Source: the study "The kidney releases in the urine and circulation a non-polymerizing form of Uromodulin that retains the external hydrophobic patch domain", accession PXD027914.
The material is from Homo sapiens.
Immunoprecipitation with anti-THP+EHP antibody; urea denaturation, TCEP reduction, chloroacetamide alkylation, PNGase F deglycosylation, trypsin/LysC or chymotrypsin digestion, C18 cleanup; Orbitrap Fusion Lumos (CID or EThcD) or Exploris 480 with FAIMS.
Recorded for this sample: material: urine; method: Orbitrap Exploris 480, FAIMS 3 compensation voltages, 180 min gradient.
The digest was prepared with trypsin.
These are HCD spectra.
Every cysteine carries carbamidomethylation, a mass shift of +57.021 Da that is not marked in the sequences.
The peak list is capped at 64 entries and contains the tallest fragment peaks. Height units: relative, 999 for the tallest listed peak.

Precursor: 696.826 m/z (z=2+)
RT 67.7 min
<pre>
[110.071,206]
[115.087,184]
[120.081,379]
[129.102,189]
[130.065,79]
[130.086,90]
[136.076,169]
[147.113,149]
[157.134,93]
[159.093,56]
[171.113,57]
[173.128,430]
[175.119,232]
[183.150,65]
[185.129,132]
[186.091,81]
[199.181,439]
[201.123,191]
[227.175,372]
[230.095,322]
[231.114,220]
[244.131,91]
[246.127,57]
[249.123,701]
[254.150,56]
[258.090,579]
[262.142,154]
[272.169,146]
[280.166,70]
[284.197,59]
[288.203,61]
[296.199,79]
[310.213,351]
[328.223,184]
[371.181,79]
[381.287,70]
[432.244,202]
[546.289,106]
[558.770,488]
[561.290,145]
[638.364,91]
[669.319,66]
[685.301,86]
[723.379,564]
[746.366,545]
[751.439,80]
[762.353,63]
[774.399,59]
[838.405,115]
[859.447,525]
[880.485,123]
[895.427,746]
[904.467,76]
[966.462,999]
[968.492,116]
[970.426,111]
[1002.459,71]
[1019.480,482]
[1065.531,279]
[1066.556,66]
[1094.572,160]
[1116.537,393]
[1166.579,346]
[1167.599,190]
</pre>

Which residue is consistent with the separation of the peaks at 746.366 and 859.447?
They sit 113.081 apart, and that matches leucine or isoleucine (L/I) (residue mass 113.084).

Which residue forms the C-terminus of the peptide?
K (lysine).

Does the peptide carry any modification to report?
No, nothing to report.

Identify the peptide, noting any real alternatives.
- EFPCLGQEGLDK | firm

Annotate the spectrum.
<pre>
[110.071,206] [?]
[115.087,184] [?]
[120.081,379] [immonium F]
[129.102,189] [y1-H2O+]
[130.065,79] [?]
[130.086,90] [y1-NH3+]
[136.076,169] [?]
[147.113,149] [y1+]
[157.134,93] [?]
[159.093,56] [?]
[171.113,57] [?]
[173.128,430] [?]
[175.119,232] [?]
[183.150,65] [?]
[185.129,132] [?]
[186.091,81] [?]
[199.181,439] [?]
[201.123,191] [?]
[227.175,372] [?]
[230.095,322] [?]
[231.114,220] [?]
[244.131,91] [y2-H2O+]
[246.127,57] [?]
[249.123,701] [a2+]
[254.150,56] [?]
[258.090,579] [?]
[262.142,154] [y2+]
[272.169,146] [?]
[280.166,70] [?]
[284.197,59] [?]
[288.203,61] [?]
[296.199,79] [?]
[310.213,351] [?]
[328.223,184] [?]
[371.181,79] [?]
[381.287,70] [?]
[432.244,202] [y4+]
[546.289,106] [?]
[558.770,488] [y10++]
[561.290,145] [y5+]
[638.364,91] [?]
[669.319,66] [?]
[685.301,86] [?]
[723.379,564] [?]
[746.366,545] [y7+]
[751.439,80] [?]
[762.353,63] [?]
[774.399,59] [?]
[838.405,115] [?]
[859.447,525] [y8+]
[880.485,123] [?]
[895.427,746] [?]
[904.467,76] [?]
[966.462,999] [?]
[968.492,116] [?]
[970.426,111] [?]
[1002.459,71] [y9-NH3+]
[1019.480,482] [y9+]
[1065.531,279] [?]
[1066.556,66] [?]
[1094.572,160] [?]
[1116.537,393] [y10+]
[1166.579,346] [?]
[1167.599,190] [?]
</pre>

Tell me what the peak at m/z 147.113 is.
What appears at m/z 147.113 is y1+, namely the last residue (K), charge 1+.

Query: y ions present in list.
y1, y2, y4, y5, y7, y8, y9 and y10.